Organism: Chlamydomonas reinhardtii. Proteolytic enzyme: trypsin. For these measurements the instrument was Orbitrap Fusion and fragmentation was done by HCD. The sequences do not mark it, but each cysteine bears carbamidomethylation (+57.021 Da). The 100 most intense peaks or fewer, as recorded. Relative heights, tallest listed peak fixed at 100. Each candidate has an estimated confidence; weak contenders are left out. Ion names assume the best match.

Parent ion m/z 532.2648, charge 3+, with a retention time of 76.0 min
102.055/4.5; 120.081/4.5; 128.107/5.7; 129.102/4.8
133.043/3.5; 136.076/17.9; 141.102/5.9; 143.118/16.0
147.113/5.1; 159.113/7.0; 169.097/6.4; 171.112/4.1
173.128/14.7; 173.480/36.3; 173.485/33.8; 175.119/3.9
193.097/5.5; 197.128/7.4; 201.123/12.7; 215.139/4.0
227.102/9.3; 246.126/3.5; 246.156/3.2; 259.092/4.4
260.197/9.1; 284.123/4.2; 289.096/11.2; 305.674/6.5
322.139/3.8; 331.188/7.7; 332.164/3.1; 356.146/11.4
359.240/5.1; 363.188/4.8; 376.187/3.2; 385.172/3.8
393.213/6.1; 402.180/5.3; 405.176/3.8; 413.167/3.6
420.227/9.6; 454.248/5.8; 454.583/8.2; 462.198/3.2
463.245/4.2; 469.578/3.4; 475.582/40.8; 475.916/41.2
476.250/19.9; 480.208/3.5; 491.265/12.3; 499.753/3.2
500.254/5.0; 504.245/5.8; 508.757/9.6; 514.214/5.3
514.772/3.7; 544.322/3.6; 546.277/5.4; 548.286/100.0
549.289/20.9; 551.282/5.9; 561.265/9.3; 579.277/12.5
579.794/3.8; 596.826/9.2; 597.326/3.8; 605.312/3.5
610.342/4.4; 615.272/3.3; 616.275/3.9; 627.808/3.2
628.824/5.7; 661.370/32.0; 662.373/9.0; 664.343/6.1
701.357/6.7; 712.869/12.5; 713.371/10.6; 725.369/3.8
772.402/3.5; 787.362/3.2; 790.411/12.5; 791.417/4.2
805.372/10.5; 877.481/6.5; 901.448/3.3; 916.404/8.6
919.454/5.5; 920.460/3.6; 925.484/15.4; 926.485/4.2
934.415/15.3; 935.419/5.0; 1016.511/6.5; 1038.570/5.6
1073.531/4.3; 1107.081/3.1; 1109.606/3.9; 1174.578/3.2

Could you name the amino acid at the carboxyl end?
Residue: lysine (K).

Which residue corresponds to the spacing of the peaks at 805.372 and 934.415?
Difference 129.043, in line with glutamate (E) (residue mass 129.043).

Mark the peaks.
E immonium 102.055
y(1)-H2O 129.102
C(cam) immonium 133.043
Y immonium 136.076
y(1) 147.113
a(2) 173.128
b(2) 201.123
internal PE 227.102
internal EE 259.092
y(2) 260.197
internal GPE 284.123
internal GAC 289.096
internal TGY 322.139
y(6)++ 331.188
internal PEE 356.146
internal TGPE 385.172
internal LGAC 402.180
internal GPEE 413.167
y(3) 420.227
y(4) 491.265
y(9)-H2O++ 499.753
b(5)-H2O 504.245
y(9)++ 508.757
y(5) 548.286
y(5) isotope 549.289
a(6) 551.282
b(6)-H2O 561.265
b(6) 579.277
y(6) 661.370
y(6) isotope 662.373
y(7)-H2O 772.402
b(8)-H2O 787.362
y(7) 790.411
y(7) isotope 791.417
b(8) 805.372
y(8)-H2O 901.448
b(9)-H2O 916.404
y(8) 919.454
y(8) isotope 920.460
b(9) 934.415
b(9) isotope 935.419
y(9) 1016.511
y(10) 1073.531
y(11) 1174.578

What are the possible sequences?
#1 VTGYTGPEELGACLK, probability 99%
Probable co-eluting peptide: GIPAM(ox)ALSLDNHLAR (3+, m/z 532.28): b(2) 171.112, y(1) 175.119, y(2) 246.156, y(3) 359.240, y(5) 610.342, y(6) 725.369, y(8) 925.484, y(9) 1038.570, y(10) 1109.606